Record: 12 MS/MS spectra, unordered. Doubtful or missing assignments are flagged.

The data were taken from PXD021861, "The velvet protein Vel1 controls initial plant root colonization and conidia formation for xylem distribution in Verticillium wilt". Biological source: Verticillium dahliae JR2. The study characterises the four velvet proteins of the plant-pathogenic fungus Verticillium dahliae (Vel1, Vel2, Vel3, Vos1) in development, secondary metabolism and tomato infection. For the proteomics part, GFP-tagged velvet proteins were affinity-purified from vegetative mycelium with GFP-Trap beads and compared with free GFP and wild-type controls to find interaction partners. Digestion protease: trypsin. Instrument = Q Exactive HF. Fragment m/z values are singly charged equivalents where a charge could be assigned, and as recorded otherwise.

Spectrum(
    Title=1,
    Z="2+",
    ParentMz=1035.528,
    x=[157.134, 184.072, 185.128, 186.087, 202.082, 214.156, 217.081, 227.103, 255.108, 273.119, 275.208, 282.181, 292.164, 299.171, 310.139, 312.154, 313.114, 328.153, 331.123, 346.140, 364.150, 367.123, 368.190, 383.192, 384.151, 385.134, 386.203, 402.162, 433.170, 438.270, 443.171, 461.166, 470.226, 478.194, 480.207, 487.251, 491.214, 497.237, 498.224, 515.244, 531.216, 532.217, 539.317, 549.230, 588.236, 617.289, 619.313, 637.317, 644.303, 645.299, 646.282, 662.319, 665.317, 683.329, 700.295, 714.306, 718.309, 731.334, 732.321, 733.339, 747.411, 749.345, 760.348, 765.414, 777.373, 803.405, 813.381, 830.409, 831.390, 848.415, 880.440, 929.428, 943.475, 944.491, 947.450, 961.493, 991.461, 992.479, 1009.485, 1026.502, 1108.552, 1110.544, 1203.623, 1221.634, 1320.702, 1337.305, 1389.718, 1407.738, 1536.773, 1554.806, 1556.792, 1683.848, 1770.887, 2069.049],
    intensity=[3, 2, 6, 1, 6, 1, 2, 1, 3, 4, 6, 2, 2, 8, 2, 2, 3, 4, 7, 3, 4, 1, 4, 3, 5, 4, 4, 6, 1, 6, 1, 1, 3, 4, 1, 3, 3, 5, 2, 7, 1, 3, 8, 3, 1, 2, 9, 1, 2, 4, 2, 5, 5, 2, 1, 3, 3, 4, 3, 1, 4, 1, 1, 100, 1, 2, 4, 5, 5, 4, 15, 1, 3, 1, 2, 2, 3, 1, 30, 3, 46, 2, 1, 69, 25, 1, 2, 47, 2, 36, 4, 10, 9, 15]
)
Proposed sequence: IANSEFSVLVEDPETYKK via the M+1 peak (confidence 0.99)
Explained peaks:
  765.414 y6
  1221.634 y10
  1407.738 y12
  1108.552 y9
  1554.806 y13
  1009.485 y8
  1320.702 y11
  880.440 y7
  2069.049 prec
  1683.848 y14
  1770.887 y15
  299.171 b3
  539.317 y4
  331.123 internal NSE
  515.244 b5
  185.128 b2
  438.270 y3
  202.082 internal NS
  402.162 internal ANSE
  275.208 y2
  831.390 b8-NH3
  497.237 b5-H2O
  830.409 b8-H2O
  662.319 b6
  731.334 b7-H2O
  848.415 b8
  364.150 internal SEF
  386.203 b4
  478.194 internal NSEF
  368.190 b4-H2O
  273.119 internal ANS
  313.114 internal NSE-H2O
  255.108 internal ANS-H2O
  157.134 a2
  487.251 a5
  491.214 internal PETY
  346.140 internal SEF-H2O
  1026.502 prec-NH3 2+
  732.321 b7-NH3
  644.303 b6-H2O
  292.164 internal YK
  498.224 b5-NH3
  217.081 internal SE
  184.072 internal NS-H2O
  961.493 b9
  1389.718 y12-H2O
  1203.623 y10-H2O
  227.103 internal PE
  186.087 internal AN
  749.345 b7

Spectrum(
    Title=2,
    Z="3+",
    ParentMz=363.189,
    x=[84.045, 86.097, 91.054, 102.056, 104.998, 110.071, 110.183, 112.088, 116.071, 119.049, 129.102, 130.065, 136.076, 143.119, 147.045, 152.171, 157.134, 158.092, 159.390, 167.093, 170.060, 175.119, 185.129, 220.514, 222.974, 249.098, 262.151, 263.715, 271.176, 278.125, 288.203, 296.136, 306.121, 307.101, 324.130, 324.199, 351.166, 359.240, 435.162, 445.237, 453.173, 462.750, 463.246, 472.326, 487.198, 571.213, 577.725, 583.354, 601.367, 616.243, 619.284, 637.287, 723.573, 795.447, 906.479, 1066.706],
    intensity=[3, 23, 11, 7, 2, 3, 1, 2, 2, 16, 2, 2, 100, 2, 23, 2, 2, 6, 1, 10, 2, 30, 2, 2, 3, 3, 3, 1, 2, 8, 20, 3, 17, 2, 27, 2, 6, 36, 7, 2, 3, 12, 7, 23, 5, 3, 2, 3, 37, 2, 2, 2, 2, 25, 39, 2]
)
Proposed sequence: YEH(+57.02)ELALR (confidence 0.70)
Explained peaks:
  136.076 imm(Y)
  906.479 y7-H2O
  601.367 y5
  359.240 y3
  175.119 y1
  324.130 internal EH(+57.02)
  795.447 y6
  86.097 imm(L/I)
  472.326 y4
  288.203 y2
  306.121 internal EH(+57.02)-H2O
  462.750 y7 2+
  435.162 internal EH(+57.02)E-H2O
  102.056 imm(E)
  158.092 y1-NH3
  487.198 b3
  296.136 internal EH(+57.02)-CO
  583.354 y5-H2O
  110.071 imm(H)
  84.045 imm(E-H2O)
  453.173 internal EH(+57.02)E
  616.243 b4
  271.176 y2-NH3
  157.134 internal LA-CO
  185.129 internal LA
  112.088 imm(R-NH3)

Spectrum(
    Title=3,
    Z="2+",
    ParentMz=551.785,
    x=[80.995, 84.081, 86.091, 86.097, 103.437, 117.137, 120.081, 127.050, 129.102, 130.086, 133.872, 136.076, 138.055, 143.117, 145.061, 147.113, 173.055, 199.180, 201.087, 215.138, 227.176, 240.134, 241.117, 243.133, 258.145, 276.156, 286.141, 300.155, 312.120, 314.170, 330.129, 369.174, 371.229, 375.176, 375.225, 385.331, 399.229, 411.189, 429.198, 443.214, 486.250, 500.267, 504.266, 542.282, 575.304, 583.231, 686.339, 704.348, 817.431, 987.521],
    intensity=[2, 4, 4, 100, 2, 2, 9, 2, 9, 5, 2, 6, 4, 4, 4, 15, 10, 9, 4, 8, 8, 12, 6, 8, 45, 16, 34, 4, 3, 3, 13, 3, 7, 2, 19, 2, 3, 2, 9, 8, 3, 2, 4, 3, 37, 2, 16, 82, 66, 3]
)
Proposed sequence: N(+0.98)GLLEAEVEK (confidence 0.99)
Explained peaks:
  86.097 imm(L/I)
  704.348 y6
  817.431 y7
  258.145 a3
  575.304 y5
  286.141 b3
  375.225 y3
  276.156 y2
  686.339 y6-H2O
  147.113 y1
  330.129 internal EAE
  173.055 b2
  429.198 internal EAEV
  199.180 internal LL-CO
  129.102 y1-H2O
  443.214 internal LEAE
  227.176 internal LL
  243.133 internal LE
  215.138 internal LE-CO
  371.229 a4
  130.086 y1-NH3
  145.061 a2
  504.266 y4
  201.087 internal EA
  84.081 imm(K-NH3)
  300.155 internal AEV
  314.170 internal LEA
  399.229 b4
  312.120 internal EAE-H2O
  486.250 y4-H2O

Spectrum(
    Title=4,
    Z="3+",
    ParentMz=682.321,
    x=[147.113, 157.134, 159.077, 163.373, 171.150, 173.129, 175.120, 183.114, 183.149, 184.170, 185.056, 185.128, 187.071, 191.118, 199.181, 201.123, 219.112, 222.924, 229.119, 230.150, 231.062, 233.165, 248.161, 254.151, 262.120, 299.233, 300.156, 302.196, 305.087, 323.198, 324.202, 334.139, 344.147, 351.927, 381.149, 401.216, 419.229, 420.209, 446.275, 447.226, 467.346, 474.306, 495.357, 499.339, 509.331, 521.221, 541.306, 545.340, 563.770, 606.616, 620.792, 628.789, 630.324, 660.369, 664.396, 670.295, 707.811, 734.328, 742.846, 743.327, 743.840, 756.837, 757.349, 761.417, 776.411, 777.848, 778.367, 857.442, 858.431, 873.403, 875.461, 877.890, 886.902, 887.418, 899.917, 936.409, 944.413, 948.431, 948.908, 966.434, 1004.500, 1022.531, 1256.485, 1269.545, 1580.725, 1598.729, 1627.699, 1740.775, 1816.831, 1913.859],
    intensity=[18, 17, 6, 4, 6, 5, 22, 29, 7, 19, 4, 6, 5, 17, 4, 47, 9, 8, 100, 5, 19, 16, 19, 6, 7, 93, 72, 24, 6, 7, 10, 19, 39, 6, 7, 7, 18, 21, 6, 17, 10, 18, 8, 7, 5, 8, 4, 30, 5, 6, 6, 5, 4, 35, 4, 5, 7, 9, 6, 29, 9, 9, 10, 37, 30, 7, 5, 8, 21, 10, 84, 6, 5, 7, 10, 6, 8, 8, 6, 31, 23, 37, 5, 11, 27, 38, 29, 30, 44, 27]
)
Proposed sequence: IDAFIANAGATADSGVIDGTK + a calcium ion in place of two protons (+37.947 Da) (site open) (confidence 0.90)
Explained peaks:
  229.119 b2
  300.156 b3
  201.123 a2
  1816.831 y19
  1598.729 y17
  966.434 y20 2+
  1740.775 b18
  776.411 y8
  743.327 y16 2+
  1913.859 y20-H2O
  1580.725 y17-H2O
  420.209 y4
  248.161 y2
  334.139 internal DAF
  419.229 a4
  147.113 y1
  447.226 b4
  1269.545 b13
  873.403 y18 2+
  899.917 y19-H2O 2+
  734.328 y16-H2O 2+
  707.811 y15 2+
  230.150 y2-H2O

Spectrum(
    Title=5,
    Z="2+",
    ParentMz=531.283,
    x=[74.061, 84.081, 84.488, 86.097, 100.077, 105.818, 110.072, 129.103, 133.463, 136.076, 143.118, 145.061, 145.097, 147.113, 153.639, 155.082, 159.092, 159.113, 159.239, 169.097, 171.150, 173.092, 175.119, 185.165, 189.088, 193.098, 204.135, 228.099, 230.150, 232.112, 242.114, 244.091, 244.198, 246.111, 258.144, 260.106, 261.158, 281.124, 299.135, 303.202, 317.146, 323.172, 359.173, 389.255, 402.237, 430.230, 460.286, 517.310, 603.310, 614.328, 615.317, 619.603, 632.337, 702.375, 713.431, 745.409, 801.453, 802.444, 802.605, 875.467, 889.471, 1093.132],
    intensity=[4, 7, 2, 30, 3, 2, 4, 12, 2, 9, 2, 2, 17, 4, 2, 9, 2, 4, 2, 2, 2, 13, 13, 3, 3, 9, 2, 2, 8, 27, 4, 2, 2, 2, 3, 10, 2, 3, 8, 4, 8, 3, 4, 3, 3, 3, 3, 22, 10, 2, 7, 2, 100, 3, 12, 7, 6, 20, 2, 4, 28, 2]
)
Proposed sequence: ATSGIN(+0.98)GALTR (confidence 0.99)
Explained peaks:
  632.337 y6
  86.097 imm(L/I)
  889.471 y9
  517.310 y5
  802.444 y8
  145.097 a2
  175.119 y1
  173.092 b2
  155.082 b2-H2O
  299.135 b4-H2O
  317.146 b4
  615.317 y6-NH3
  74.061 imm(T)
  242.114 b3-H2O
  258.144 internal SGI
  460.286 y4
  389.255 y3
  402.237 a5
  430.230 b5
  189.088 internal TS
  244.091 internal N(+0.98)GA
  145.061 internal SG
  614.328 y6-H2O
  228.099 internal TSG-H2O
  246.111 internal TSG

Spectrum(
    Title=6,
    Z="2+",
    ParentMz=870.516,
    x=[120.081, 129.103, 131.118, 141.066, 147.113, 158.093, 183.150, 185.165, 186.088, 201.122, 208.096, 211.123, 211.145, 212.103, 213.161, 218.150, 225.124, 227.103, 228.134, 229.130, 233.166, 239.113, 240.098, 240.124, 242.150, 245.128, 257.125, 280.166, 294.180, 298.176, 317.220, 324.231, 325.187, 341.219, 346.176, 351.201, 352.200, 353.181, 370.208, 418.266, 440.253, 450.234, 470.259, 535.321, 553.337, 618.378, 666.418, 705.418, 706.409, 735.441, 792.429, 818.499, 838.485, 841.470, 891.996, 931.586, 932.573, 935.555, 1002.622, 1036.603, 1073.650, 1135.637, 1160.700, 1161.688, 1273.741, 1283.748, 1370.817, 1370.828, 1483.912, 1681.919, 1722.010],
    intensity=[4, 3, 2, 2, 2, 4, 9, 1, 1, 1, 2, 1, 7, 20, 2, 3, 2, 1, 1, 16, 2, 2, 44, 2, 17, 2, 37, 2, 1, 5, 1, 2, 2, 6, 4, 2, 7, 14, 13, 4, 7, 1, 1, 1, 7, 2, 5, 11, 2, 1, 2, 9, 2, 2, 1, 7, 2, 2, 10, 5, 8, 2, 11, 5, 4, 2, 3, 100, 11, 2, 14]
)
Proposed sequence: (+57.02)-QALPLSAALLSSLTVAK (confidence 0.85)
Explained peaks:
  1370.828 y14
  240.098 b2-NH3
  257.125 b2
  229.130 a2
  353.181 b3-NH3
  370.208 b3
  1483.912 y15
  1160.700 y12
  705.418 y7
  1002.622 y10
  183.150 internal LP-CO
  818.499 y8
  1073.650 y11
  553.337 internal PLSAAL
  440.253 internal PLSAA
  352.200 b3-H2O
  931.586 y9
  211.145 internal LP
  298.176 internal PLS
  418.266 y4
  158.093 a1
  218.150 y2
  129.103 y1-H2O
  239.113 b2-H2O
  147.113 y1
  280.166 internal PLS-H2O
  618.378 y6
  324.231 internal LPL
  792.429 b8-NH3
  201.122 y2-NH3
  450.234 b4-NH3
  317.220 y3
  186.088 b1

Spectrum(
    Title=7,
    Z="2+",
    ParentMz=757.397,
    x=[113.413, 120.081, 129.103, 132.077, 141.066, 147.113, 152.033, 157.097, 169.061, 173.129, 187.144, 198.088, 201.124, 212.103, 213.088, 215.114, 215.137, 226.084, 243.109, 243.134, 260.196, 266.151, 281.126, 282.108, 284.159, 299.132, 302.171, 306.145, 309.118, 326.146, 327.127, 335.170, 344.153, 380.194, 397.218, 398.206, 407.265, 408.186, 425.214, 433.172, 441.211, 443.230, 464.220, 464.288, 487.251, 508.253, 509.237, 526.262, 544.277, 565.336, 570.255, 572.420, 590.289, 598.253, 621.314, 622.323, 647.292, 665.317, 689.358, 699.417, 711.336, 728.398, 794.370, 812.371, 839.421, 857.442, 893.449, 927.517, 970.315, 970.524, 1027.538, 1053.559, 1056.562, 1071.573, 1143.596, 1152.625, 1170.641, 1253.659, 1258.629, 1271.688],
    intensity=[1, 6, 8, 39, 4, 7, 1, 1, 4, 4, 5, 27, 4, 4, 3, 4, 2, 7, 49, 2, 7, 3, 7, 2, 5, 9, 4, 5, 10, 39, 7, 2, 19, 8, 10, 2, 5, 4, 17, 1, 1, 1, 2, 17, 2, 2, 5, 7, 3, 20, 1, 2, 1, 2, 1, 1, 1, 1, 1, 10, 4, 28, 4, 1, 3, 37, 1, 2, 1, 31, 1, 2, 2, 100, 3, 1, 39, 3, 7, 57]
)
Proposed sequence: (+57.02)-GQTVTIEYTGFLK (confidence 0.55)
Explained peaks:
  1071.573 y9
  1271.688 y11
  243.109 b2
  326.146 b3-H2O
  1170.641 y10
  857.442 y7
  970.524 y8
  728.398 y6
  565.336 y5
  344.153 b3
  464.288 y4
  425.214 b4-H2O
  129.103 y1-H2O
  327.127 b3-NH3
  147.113 y1
  526.262 b5-H2O
  260.196 y2
  226.084 b2-NH3
  120.081 imm(F)
  306.145 internal TGF
  407.265 y3
  187.144 internal TI-CO
  284.159 internal TVT-H2O
  201.124 internal TV
  173.129 internal TV-CO
  215.114 a2
  302.171 internal TVT
  544.277 b5
  215.137 internal TI
  243.134 internal IE
  1053.559 y9-H2O
  443.230 b4
  1152.625 y10-H2O

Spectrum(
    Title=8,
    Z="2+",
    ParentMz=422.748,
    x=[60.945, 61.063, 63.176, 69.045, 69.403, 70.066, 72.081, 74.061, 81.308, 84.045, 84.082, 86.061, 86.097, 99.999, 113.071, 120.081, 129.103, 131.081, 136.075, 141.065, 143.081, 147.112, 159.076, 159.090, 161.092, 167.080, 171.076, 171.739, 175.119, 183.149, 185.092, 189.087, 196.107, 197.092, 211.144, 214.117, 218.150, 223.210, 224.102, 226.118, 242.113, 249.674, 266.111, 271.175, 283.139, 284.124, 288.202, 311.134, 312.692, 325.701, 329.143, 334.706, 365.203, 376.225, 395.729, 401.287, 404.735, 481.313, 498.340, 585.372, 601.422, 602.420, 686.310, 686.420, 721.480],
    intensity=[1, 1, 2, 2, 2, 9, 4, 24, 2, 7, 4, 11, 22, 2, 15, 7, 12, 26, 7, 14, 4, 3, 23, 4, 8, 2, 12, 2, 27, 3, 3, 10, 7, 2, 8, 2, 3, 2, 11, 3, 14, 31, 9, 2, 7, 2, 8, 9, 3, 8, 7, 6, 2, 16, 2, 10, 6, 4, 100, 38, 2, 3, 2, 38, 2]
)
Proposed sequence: GTTSPLLR (confidence 0.80) or ASTSPLIR (confidence 0.20)
The fragments do not clearly separate these candidates.
Explained peaks, taking the likeliest candidate:
  498.340 y4
  585.372 y5
  686.420 y6
  249.674 y4 2+
  175.119 y1
  131.081 a2
  74.061 imm(T)
  159.076 b2
  86.097 imm(L/I)
  242.113 b3-H2O
  141.065 b2-H2O
  171.076 internal TS-H2O
  189.087 internal TS
  401.287 y3
  70.066 imm(P)
  288.202 y2
  211.144 internal PL
  161.092 internal TS-CO
  329.143 b4-H2O
  334.706 y6-H2O 2+
  481.313 y4-NH3
  185.092 internal SP
  183.149 internal PL-CO
  271.175 y2-NH3
  167.080 internal SP-H2O

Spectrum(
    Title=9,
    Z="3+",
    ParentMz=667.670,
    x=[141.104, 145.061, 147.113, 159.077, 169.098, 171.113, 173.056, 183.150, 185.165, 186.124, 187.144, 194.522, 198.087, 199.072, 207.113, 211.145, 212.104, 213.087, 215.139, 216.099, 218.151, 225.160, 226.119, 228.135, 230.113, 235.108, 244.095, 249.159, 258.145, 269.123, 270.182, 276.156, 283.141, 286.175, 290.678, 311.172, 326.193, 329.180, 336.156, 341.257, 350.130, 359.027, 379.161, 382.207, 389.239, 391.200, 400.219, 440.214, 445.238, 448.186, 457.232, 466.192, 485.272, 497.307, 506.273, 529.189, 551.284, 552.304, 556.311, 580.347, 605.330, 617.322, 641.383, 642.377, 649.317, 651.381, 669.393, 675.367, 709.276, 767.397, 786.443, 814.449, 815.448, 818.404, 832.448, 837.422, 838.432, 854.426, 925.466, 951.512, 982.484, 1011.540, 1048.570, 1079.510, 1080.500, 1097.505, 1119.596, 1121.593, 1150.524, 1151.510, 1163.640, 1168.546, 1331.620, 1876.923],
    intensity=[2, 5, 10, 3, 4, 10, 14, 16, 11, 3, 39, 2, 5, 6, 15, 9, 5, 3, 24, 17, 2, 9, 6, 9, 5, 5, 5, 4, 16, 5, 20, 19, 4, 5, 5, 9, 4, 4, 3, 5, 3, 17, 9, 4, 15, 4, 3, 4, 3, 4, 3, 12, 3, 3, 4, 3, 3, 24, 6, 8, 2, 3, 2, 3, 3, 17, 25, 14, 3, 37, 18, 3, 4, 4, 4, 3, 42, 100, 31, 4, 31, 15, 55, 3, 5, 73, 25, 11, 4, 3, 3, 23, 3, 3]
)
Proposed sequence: IGVVQTAYAN(+0.98)GASTNYIEK via the M+1 peak (confidence 0.90)
Explained peaks:
  854.426 y7
  1097.505 y10
  767.397 y6
  925.466 y8
  982.484 y9
  669.393 b7
  552.304 y4
  1168.546 y11
  270.182 b3
  276.156 y2
  216.099 internal TN
  651.381 b7-H2O
  258.145 y2-H2O
  207.113 internal AY-CO
  389.239 y3
  173.056 internal N(+0.98)G
  466.192 internal STNY
  147.113 y1
  171.113 b2
  379.161 internal TNY
  311.172 internal VQT-H2O
  228.135 internal VQ
  580.347 b6-H2O
  235.108 internal AY
  198.087 internal TN-H2O
  145.061 internal N(+0.98)G-CO
  230.113 internal QT
  212.104 internal QT-H2O
  244.095 internal AN(+0.98)G
  329.180 internal VQT
  832.448 b8
  815.448 b8-H2O M+1
  391.200 internal NYI
  1150.524 y11-H2O
  814.449 b8-H2O
  159.077 internal AS
  497.307 b5
  336.156 internal TAY
  400.219 internal VQTA
  1079.510 y10-H2O
  1151.510 y11-NH3
  649.317 y5-NH3
  1331.620 y12

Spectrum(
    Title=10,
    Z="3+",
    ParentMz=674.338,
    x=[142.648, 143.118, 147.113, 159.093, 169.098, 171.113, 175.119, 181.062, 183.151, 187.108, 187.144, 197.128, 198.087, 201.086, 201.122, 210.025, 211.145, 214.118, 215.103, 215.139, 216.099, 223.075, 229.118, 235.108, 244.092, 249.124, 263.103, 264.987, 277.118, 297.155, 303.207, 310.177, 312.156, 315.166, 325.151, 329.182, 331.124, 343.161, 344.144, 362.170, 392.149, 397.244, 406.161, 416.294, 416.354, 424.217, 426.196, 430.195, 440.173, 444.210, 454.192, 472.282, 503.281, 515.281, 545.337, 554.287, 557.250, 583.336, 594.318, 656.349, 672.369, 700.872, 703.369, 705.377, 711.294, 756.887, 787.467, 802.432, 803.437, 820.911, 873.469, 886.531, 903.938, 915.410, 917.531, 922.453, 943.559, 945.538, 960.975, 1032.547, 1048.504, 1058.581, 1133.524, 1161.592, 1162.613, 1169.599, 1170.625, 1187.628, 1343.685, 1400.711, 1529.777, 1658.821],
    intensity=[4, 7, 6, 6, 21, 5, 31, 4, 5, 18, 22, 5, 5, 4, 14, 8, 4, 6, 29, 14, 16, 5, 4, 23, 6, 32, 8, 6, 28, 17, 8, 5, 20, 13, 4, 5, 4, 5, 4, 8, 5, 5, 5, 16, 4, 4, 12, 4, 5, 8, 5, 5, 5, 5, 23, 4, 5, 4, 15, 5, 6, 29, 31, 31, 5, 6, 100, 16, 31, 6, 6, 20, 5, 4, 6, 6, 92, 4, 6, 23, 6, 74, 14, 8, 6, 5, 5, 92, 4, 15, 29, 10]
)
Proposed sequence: VDFEEGGVEDGVLEELKR via the M+1 peak (confidence 0.99)
Explained peaks:
  787.467 y6
  1187.628 y10
  943.559 y8
  1058.581 y9
  249.124 internal FE-CO
  175.119 y1
  700.872 y13 2+
  215.103 b2
  1529.777 y14
  277.118 internal FE
  545.337 y4
  235.108 internal DF-CO
  886.531 y7
  187.108 a2
  416.294 y3
  594.318 y10 2+
  201.122 internal VE-CO
  1658.821 y15
  263.103 internal DF
  362.170 b3
  820.911 y15-H2O 2+
  244.092 internal EGG
  672.369 y12 2+
  214.118 internal GGV
  756.887 y14-NH3 2+
  960.975 y17 2+
  343.161 internal EGGV
  406.161 internal FEE
  329.182 y5-NH3 2+
  1169.599 y10-H2O
  472.282 y8 2+
  229.118 internal VE
  344.144 internal VED

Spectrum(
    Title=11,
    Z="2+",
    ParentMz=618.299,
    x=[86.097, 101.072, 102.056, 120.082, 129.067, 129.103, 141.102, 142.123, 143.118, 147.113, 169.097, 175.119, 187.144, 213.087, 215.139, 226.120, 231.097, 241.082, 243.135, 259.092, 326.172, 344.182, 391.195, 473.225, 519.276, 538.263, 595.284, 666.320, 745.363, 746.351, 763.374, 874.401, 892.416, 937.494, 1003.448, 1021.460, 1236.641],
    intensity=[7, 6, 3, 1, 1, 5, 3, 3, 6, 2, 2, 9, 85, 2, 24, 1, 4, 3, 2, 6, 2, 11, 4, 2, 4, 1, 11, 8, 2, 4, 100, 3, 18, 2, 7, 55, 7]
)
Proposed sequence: TIEEPAGFSER (confidence 0.99)
Explained peaks:
  763.374 y7
  187.144 a2
  1021.460 y9
  215.139 b2
  892.416 y8
  344.182 b3
  595.284 y5
  175.119 y1
  666.320 y6
  1003.448 y9-H2O
  86.097 imm(L/I)
  259.092 internal EE
  101.072 internal AG-CO
  391.195 y3
  746.351 y7-NH3
  231.097 internal EE-CO
  241.082 internal EE-H2O
  874.401 y8-H2O
  102.056 imm(E)
  141.102 internal PA-CO
  326.172 b3-H2O
  243.135 internal IE
  473.225 b4
  169.097 internal PA
  745.363 y7-H2O
  129.067 internal AG
  120.082 imm(F)
  538.263 y4
  226.120 internal PAG

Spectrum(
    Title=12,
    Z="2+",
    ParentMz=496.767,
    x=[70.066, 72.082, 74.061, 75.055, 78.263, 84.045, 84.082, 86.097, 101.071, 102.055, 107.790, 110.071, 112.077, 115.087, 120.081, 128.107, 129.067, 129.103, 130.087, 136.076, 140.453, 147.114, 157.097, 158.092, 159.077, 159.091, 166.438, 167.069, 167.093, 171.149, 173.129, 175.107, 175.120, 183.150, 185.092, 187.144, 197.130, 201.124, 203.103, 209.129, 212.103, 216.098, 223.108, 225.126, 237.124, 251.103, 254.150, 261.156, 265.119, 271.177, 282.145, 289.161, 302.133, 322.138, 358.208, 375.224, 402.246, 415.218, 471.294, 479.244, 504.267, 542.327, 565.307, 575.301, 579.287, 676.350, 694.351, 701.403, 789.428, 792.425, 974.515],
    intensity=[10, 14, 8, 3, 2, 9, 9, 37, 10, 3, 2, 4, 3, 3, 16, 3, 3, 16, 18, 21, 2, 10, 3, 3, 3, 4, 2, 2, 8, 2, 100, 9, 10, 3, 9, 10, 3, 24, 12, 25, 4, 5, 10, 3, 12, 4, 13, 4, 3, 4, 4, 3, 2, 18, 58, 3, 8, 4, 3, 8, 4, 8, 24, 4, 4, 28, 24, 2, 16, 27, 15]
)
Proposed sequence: TTLTAEIDK via the M+1 peak (confidence 0.90)
Explained peaks:
  86.097 imm(L/I)
  676.350 y6
  130.087 y1-NH3
  129.103 y1-H2O
  789.428 y7
  203.103 b2
  147.114 y1
  175.107 a2
  185.092 b2-H2O
  84.082 imm(K-NH3)
  84.045 imm(E-H2O)
  74.061 a1
  575.301 y5
  504.267 y4
  415.218 internal LTAE
  102.055 imm(E)
  375.224 y3
  302.133 internal TAE